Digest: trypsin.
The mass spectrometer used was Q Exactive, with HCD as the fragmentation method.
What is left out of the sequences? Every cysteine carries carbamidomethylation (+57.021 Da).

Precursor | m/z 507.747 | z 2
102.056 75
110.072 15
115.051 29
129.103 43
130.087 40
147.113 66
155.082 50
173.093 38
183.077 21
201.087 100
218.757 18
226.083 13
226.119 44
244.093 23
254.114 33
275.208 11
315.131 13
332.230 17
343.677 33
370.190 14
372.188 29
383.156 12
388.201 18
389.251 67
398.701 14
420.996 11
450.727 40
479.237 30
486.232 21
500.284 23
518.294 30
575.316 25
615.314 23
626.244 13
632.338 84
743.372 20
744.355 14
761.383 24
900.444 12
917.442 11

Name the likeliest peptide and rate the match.
- (pyro)-QAAENEK(gg)K: 0.99

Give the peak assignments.
102.06: imm E; 129.10: y1-H2O; 130.09: y1-NH3; 147.11: y1; 155.08: a2; 173.09: internal-AE-CO; 183.08: b2; 201.09: internal-AE; 226.08: internal-EN-H2O; 226.12: a3; 244.09: internal-EN; 254.11: b3; 315.13: internal-AEN; 372.19: y5-H2O^2; 383.16: b4; 389.25: y2; 486.23: internal-NEK(gg); 500.28: y3-H2O; 518.29: y3; 615.31: y4-NH3; 626.24: b6; 632.34: y4; 743.37: y5-H2O; 744.36: y5-NH3; 761.38: y5

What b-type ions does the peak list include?
b2, b3, b4 and b6.

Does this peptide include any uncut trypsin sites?
Missed cleavages: none.